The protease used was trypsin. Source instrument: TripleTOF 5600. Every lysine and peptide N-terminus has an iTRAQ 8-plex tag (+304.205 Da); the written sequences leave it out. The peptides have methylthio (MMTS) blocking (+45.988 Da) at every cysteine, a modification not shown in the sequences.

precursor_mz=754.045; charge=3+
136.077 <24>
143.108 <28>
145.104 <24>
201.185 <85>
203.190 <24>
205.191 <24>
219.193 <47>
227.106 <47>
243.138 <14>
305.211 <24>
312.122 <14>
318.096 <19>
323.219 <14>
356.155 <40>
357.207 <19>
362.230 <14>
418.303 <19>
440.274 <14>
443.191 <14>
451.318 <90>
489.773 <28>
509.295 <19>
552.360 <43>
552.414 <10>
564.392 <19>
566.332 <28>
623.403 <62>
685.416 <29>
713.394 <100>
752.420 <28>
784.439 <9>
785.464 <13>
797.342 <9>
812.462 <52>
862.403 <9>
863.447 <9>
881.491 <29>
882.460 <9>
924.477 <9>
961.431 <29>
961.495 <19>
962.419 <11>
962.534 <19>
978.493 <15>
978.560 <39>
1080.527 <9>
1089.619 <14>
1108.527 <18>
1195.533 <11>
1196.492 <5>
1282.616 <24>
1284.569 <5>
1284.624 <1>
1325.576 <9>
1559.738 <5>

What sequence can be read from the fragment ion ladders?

Precursor at m/z 754.045 and 3+, hence neutral mass 2259.113 Da.

y ions read from the C-terminal end; the starting point is water plus a proton (19.018):
y1 451.318: +432.300 = K(+304.21)
y2 552.360: +101.042 = T
y3 623.403: +71.043 = A
y5 881.491: +258.088 = possibly E + E
y6 978.560: +97.069 = P
Last y ion to MH+: 1281.56 = a gap, left open

b ions: N-terminus first, starting mass one proton (1.007):
b1 362.230: +361.223 = G with the terminal +304.21
b2 509.295: +147.065 = F
b3 566.332: +57.037 = G
b4 713.394: +147.062 = F
b5 812.462: +99.068 = V
b7 1108.527: +296.065 = a gap that could be C(+45.99) + F

Across the two ladders, b 1108.527 to the complement of y 978.560: 174.04 = a gap, left open

Putting the steps together: GFGFV(296.065 Da)(174.04 Da)P(258.088 Da)ATK. This is not a full sequence.

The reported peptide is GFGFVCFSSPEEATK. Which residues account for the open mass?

The gap of 296.065 is C[+45.9877]F, calculated 296.065.
The gap of 174.04 is SS, calculated 174.064.
The gap of 258.088 is EE, calculated 258.085.
The peptide's calculated mass is 2259.117 Da.

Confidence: 0.99
Interpreted peaks: b4 at 713.394, y1 at 451.318, y3 at 623.403, b5 at 812.462, y2 at 552.360, y6 at 978.560, y5 at 881.491, y6^2+ at 489.773, b3 at 566.332, tag ion at 305.211, b2 at 509.295, b7 at 1108.527, b1 at 362.230, a7 at 1080.527